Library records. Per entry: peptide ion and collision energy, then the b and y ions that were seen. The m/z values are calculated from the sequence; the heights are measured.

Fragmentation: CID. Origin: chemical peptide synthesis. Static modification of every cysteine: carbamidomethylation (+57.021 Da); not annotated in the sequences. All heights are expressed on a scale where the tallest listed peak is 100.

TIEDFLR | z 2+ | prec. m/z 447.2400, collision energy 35
175.119 1 [y1]
215.139 24 [b2]
288.203 1 [y2]
340.174 1 [y5^2]
344.182 3 [b3]
396.716 1 [y6^2]
435.271 2 [y3]
459.209 1 [b4]
550.298 8 [y4]
606.277 1 [b5]
679.341 100 [y5]
719.361 1 [b6]
792.425 1 [y6]

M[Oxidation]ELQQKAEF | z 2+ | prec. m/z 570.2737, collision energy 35
166.086 3 [y1]
277.085 21 [b2]
295.129 4 [y2]
366.166 2 [y3]
387.694 3 [b6^2]
390.169 15 [b3]
423.213 12 [b7^2]
432.235 2 [y7^2]
487.734 100 [b8^2]
494.261 9 [y4]
496.756 2 [y8^2]
518.228 8 [b4]
622.320 9 [y5]
646.286 10 [b5]
750.378 10 [y6]
774.381 6 [b6]
845.419 25 [b7]
863.462 9 [y7]
974.461 20 [b8]
992.505 1 [y8]

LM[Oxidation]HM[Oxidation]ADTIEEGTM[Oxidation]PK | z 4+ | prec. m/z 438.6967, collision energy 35
147.113 1 [y1]
196.104 1 [y3^2]
244.166 9 [y2]
246.628 1 [y4^2]
261.127 1 [b2]
273.114 1 [b4^2]
275.139 3 [y5^2]
308.633 2 [b5^2]
339.660 4 [y6^2]
366.146 6 [b6^2]
391.201 2 [y3]
398.186 2 [b3]
404.181 4 [y7^2]
416.670 40 [b7^2]
473.212 100 [b8^2]
492.249 3 [y4]
497.887 10 [y13^3]
511.247 1 [y9^2]
537.733 60 [b9^2]
545.221 1 [b4]
546.898 1 [y14^3]
549.270 8 [y5]
602.255 9 [b10^2]
604.279 1 [y11^2]
616.258 1 [b5]
630.765 1 [b11^2]
678.313 6 [y6]
681.289 1 [b12^2]
731.285 2 [b6]
746.326 1 [y13^2]
807.355 1 [y7]
832.333 6 [b7]
945.417 1 [b8]
1074.459 1 [b9]

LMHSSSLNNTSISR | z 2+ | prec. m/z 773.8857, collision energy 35
245.132 1 [b2]
262.151 3 [y2]
375.235 2 [y3]
378.689 1 [b7^2]
382.191 10 [b3]
396.204 1 [y7^2]
462.267 6 [y4]
469.223 6 [b4]
492.732 1 [b9^2]
496.262 1 [y9^2]
543.256 1 [b10^2]
556.255 4 [b5]
563.315 5 [y5]
583.294 1 [y11^2]
643.287 27 [b6]
643.314 27 [b12^2]
651.823 100 [y12^2]
677.358 6 [y6]
717.344 7 [y13^2]
756.371 42 [b7]
791.401 16 [y7]
870.414 4 [b8]
904.485 11 [y8]
984.457 3 [b9]
991.517 16 [y9]
1078.549 25 [y10]
1085.504 3 [b10]
1165.581 36 [y11]
1172.536 2 [b11]
1285.620 4 [b12]
1302.640 5 [y12]
1372.653 2 [b13]
1433.680 1 [y13]

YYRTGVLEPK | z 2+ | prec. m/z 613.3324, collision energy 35
244.166 26 [y2]
293.184 1 [y5^2]
327.134 1 [b2]
370.690 1 [b6^2]
372.219 4 [y7^2]
373.208 1 [y3]
427.232 1 [b7^2]
450.269 2 [y8^2]
483.235 8 [b3]
486.292 2 [y4]
491.753 2 [b8^2]
540.280 3 [b9^2]
585.361 10 [y5]
641.304 1 [b5]
642.382 1 [y6]
740.373 4 [b6]
743.430 4 [y7]
853.457 12 [b7]
899.531 2 [y8]
982.499 100 [b8]
1062.594 1 [y9]
1079.552 3 [b9]

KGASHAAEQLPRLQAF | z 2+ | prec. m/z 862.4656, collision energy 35
257.161 1 [b3]
344.193 2 [b4]
365.182 1 [y3]
478.266 2 [y4]
481.252 10 [b5]
497.259 1 [b10^2]
545.786 1 [b11^2]
551.306 2 [y9^2]
552.289 13 [b6]
586.825 1 [y10^2]
622.343 1 [y11^2]
623.326 15 [b7]
634.367 6 [y5]
680.378 11 [b13^2]
690.873 13 [y12^2]
731.420 100 [y6]
734.389 9 [y13^2]
744.408 34 [b14^2]
752.369 23 [b8]
769.907 5 [y14^2]
779.926 42 [b15^2]
798.418 45 [y15^2]
844.504 47 [y7]
880.427 12 [b9]
972.562 33 [y8]
993.511 53 [b10]
1090.564 3 [b11]
1101.605 29 [y9]
1172.642 52 [y10]
1243.679 43 [y11]
1246.665 3 [b12]
1359.749 2 [b13]
1380.738 13 [y12]
1467.770 4 [y13]
1487.808 1 [b14]
1538.807 1 [y14]
1595.829 2 [y15]

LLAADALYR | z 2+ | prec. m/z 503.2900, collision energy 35
175.119 1 [y1]
227.175 29 [b2]
298.213 9 [b3]
319.169 1 [y5^2]
338.182 8 [y2]
369.250 6 [b4]
390.206 3 [y7^2]
446.748 2 [y8^2]
451.266 5 [y3]
484.277 6 [b5]
522.303 6 [y4]
555.314 4 [b6]
637.330 16 [y5]
668.398 6 [b7]
708.367 18 [y6]
779.405 100 [y7]
831.461 2 [b8]
892.489 3 [y8]

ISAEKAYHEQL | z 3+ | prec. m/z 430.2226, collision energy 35
132.102 2 [y1]
201.123 11 [b2]
260.160 1 [y2]
265.153 1 [b5^2]
272.160 1 [b3]
345.166 1 [y5^2]
380.685 4 [y6^2]
382.203 1 [b7^2]
389.203 2 [y3]
401.203 2 [b4]
444.732 2 [y7^2]
450.732 2 [b8^2]
509.254 4 [y8^2]
515.254 6 [b9^2]
526.262 1 [y4]
529.298 1 [b5]
544.772 78 [y9^2]
579.283 74 [b10^2]
588.288 100 [y10^2]
600.335 1 [b6]
689.325 1 [y5]
760.362 1 [y6]
763.398 1 [b7]
888.457 1 [y7]
900.457 1 [b8]
1017.500 1 [y8]
1029.500 1 [b9]

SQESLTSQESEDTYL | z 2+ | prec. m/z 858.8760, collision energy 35
295.165 16 [y2]
345.140 8 [b3]
396.213 8 [y3]
432.173 7 [b4]
511.240 16 [y4]
545.257 35 [b5]
640.282 16 [y5]
646.304 56 [b6]
727.314 100 [y6]
733.336 26 [b7]
861.395 4 [b8]
984.416 30 [y8]
990.437 45 [b9]
1071.448 75 [y9]
1172.495 73 [y10]
1206.512 33 [b11]
1285.579 10 [y11]
1321.539 10 [b12]
1372.611 6 [y12]
1422.587 29 [b13]
1585.650 1 [b14]

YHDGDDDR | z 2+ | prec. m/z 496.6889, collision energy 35
175.119 11 [y1]
290.146 54 [y2]
301.130 100 [b2]
352.120 2 [b6^2]
405.173 16 [y3]
409.633 5 [b7^2]
415.157 51 [y7^2]
416.156 34 [b3]
588.205 10 [b5]
692.248 83 [y6]
703.232 78 [b6]
818.259 7 [b7]